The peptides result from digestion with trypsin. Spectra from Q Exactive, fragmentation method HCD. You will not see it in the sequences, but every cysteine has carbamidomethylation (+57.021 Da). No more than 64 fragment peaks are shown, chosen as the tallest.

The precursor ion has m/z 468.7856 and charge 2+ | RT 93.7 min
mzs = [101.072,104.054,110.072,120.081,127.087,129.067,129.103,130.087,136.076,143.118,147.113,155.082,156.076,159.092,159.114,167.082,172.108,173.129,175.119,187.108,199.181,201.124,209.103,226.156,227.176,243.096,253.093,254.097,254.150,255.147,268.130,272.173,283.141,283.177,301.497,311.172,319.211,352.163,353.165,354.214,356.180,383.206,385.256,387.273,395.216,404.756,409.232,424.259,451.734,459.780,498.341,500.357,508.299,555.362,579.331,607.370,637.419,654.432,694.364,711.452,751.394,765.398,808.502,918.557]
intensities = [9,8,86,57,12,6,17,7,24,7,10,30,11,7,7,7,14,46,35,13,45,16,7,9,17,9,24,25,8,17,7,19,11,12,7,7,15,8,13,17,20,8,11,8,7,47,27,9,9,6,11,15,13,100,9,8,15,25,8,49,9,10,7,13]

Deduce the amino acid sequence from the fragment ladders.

The 2+ precursor ion, m/z 468.7856, has neutral mass 935.557 Da.

The y ions, taken from the C-terminus, build up from water plus a proton (19.018):
y1 175.119: +156.101 = R
y2 272.173: +97.054 = P
y3 385.256: +113.083 = L/I
y4 498.341: +113.085 = L/I
y5 555.362: +57.021 = G
y6 654.432: +99.070 = V
y7 711.452: +57.020 = G
y8 808.502: +97.050 = P
Gap from the last y ion to MH+: 128.06 = maybe Q, or A + G; order not shown

b ladder (N-terminus first), start = proton (1.007):
b ion 129.067: +128.060 = maybe Q, or A + G; order not shown
b ion 283.141: +154.074 = maybe G + P; order not shown

These steps get as far as <128.060>PGVGLLPR, leaving the gaps open. Each L may be isoleucine.

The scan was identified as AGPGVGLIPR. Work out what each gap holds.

AG weighs 128.059, for the gap of 128.060.
Whole peptide: calculated 935.555 Da, measured 935.557.

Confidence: 99%
Fragment assignments: 101.072 -> a2+, 129.067 -> b2+, 175.119 -> y1+, 254.150 -> int. PGV, 255.147 -> y2-NH3+, 272.173 -> y2+, 283.141 -> b4+, 311.172 -> int. GPGV, 385.256 -> y3+, 404.756 -> y8++, 424.259 -> int. PGVGL, 459.780 -> prec-H2O++, 498.341 -> y4+, 555.362 -> y5+, 654.432 -> y6+, 711.452 -> y7+, 808.502 -> y8+